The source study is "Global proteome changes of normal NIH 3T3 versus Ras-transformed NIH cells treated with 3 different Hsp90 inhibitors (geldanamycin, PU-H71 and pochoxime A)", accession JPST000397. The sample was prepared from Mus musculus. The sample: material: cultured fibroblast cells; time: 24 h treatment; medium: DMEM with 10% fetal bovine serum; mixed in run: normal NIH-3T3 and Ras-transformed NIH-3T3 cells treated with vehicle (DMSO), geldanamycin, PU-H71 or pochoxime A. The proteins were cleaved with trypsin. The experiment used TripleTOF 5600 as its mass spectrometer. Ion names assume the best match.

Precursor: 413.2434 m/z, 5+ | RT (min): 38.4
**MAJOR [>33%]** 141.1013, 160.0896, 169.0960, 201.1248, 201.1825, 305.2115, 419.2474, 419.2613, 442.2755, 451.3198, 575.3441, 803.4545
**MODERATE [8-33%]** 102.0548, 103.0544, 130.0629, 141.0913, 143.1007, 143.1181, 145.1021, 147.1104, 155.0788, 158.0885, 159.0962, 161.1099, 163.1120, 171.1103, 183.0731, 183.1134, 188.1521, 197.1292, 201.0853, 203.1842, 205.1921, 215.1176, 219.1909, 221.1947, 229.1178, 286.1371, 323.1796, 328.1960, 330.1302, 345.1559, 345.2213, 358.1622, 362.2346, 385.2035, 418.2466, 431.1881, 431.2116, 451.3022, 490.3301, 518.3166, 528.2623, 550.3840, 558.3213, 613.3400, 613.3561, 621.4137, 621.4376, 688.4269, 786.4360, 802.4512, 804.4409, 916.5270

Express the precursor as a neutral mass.
2061.181 Da, found by subtracting 1.00728 from the m/z and multiplying the difference by 5.

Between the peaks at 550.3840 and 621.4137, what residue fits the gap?
Gap: 71.0297 | Match: alanine (A) | Residue mass: 71.0371

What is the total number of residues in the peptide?
The peptide is 14 residues long.

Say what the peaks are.
451.3198: y1 +K(+304.21); 550.3840: y2 +V; 621.4137: y3 +A; 419.2613: b1 +(+304.21)-N; 518.3166: b2 +V; 575.3441: b3 +G; 688.4269: b4 +L; 803.4545: b5 +D; 916.5270: b6 +I; 558.3213: b3-NH3; 786.4360: b5-NH3; 490.3301: a2; 286.1371: GLD internal; 330.1302: EAE internal; 358.1622: DIE internal; 385.2035: VGLD internal; 102.0548: Imm-E; 305.2115: tag ion

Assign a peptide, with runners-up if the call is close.
1. (+304.21)-NVGLDIEAEVPAVK(+304.21) (0.99)

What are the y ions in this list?
y1, y2 and y3.

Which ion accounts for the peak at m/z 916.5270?
The identity of the m/z 916.5270 peak is b6: the first 6 residues (NVGLDI), charge 1+.